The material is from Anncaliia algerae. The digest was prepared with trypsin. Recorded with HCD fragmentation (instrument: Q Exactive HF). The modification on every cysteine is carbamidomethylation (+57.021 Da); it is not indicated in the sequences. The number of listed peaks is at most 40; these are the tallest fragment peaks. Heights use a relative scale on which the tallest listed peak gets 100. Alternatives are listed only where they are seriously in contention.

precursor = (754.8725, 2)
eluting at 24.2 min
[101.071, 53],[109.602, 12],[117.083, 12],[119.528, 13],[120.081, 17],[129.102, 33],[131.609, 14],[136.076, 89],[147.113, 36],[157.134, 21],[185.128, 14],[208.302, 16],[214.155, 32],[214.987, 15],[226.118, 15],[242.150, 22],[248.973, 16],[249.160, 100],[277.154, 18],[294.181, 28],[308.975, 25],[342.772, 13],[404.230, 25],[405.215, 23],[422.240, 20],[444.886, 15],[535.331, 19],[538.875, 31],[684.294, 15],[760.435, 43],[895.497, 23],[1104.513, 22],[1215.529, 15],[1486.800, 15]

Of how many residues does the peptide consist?
Length: 12 residues.

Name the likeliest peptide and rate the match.
YLQDDNPQIQFK (confident)

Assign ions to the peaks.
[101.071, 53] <imm(Q)>,[109.602, 12] <?>,[117.083, 12] <?>,[119.528, 13] <?>,[120.081, 17] <imm(F)>,[129.102, 33] <y1-H2O>,[131.609, 14] <?>,[136.076, 89] <imm(Y)>,[147.113, 36] <y1>,[157.134, 21] <?>,[185.128, 14] <?>,[208.302, 16] <?>,[214.155, 32] <int(LQ-CO)>,[214.987, 15] <?>,[226.118, 15] <int(PQ)>,[242.150, 22] <int(LQ)>,[248.973, 16] <?>,[249.160, 100] <a2>,[277.154, 18] <b2>,[294.181, 28] <y2>,[308.975, 25] <?>,[342.772, 13] <?>,[404.230, 25] <y3-H2O>,[405.215, 23] <b3>,[422.240, 20] <y3>,[444.886, 15] <?>,[535.331, 19] <y4>,[538.875, 31] <?>,[684.294, 15] <?>,[760.435, 43] <y6>,[895.497, 23] <?>,[1104.513, 22] <?>,[1215.529, 15] <?>,[1486.800, 15] <?>